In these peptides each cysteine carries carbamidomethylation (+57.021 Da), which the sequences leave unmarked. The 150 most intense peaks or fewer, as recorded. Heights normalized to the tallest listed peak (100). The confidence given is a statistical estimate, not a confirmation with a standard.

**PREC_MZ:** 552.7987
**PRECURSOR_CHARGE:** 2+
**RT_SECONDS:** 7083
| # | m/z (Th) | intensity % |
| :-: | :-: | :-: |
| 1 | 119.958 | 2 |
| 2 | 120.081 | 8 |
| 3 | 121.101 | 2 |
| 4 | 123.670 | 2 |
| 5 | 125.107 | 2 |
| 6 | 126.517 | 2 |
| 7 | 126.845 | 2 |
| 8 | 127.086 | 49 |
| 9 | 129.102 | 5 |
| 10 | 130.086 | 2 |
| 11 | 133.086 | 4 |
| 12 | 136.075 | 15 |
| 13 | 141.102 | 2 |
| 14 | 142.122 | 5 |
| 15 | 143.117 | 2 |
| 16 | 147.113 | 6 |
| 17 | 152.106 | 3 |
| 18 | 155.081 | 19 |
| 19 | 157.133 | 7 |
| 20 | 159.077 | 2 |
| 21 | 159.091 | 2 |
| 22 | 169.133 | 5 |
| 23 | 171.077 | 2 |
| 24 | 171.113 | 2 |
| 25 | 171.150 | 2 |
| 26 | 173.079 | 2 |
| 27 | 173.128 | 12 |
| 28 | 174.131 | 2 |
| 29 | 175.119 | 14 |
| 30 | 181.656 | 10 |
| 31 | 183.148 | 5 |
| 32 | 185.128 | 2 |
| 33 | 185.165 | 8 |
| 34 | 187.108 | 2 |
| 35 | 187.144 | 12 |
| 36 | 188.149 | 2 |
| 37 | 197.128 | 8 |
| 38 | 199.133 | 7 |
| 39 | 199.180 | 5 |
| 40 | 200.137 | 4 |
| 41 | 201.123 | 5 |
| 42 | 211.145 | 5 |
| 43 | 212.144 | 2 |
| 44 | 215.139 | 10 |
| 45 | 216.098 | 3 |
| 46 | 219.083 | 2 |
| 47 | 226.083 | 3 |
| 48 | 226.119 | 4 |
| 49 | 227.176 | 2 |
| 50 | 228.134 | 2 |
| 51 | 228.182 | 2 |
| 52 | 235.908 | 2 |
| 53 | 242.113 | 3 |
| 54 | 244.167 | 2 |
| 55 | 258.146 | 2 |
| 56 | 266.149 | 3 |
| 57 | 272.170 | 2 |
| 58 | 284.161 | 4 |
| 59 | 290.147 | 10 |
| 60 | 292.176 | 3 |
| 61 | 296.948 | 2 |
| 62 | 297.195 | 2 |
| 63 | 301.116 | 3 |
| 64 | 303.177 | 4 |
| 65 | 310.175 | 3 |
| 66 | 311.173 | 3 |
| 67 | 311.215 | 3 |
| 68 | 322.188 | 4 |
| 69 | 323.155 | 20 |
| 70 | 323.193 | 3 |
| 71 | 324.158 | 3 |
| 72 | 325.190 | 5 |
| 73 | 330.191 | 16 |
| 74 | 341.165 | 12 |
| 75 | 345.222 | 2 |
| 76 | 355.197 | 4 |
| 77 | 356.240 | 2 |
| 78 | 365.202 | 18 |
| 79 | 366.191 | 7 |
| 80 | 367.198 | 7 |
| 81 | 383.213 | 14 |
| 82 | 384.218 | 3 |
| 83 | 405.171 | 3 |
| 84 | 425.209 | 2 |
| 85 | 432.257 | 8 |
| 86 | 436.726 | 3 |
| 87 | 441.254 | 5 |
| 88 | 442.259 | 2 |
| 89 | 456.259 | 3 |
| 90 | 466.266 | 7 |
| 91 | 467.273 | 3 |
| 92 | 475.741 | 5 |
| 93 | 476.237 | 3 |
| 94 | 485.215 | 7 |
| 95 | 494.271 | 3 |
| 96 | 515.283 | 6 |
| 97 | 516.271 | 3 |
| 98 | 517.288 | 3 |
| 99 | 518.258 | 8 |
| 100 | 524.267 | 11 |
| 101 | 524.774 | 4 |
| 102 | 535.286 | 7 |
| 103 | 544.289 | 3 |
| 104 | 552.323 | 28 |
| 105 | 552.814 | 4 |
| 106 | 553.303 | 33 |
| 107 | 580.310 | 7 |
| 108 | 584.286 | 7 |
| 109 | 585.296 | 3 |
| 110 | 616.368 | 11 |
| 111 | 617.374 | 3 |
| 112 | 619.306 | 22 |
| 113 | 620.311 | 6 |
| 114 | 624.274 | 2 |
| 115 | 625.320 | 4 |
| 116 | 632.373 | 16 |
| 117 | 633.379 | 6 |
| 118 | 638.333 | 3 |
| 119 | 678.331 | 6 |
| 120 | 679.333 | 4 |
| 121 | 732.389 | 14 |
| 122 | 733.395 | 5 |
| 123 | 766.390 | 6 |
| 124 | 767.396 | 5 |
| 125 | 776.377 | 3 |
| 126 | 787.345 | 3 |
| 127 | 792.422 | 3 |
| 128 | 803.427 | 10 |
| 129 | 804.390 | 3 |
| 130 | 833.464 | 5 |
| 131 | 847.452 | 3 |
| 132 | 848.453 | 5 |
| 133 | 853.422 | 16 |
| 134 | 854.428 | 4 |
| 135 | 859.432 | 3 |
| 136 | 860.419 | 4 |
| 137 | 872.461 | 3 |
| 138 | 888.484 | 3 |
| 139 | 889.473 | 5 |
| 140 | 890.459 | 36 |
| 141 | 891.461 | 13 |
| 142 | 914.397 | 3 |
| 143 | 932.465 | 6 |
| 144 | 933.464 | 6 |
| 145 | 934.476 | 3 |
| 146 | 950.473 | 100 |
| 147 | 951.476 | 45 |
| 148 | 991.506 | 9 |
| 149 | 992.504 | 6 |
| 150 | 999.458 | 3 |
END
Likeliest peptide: LTSALTIDDR
How sure: very strong
Elemental formula: C46H81N13O18
Monoisotopic mass: 1103.5823 Da
Matched intensity: 19%
Bond coverage: 9 of 9
Protein: Conserved protein (Rv3909, O05436)
Residues: 581-590
Order taken from the database: none
Peak identities:
175.119 → y1 +R
290.147 → y2 +D
405.171 → y3 +D
518.258 → y4 +I
619.306 → y5 +T
732.389 → y6 +L
803.427 → y7 +A
890.459 → y8 +S
991.506 → y9 +T
215.139 → b2 +LT
436.726 → y8-H2O^2+
197.128 → b2-H2O
284.161 → b3-H2O
355.197 → b4-H2O
187.144 → a2
544.289 → parent-NH3^2+
188.149 → a2 isotope
620.311 → y5 isotope
733.395 → y6 isotope
891.461 → y8 isotope
992.504 → y9 isotope

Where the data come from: This sample is of Mycobacterium tuberculosis H37Rv origin. Proteins were digested with trypsin. Source instrument: Orbitrap Eclipse.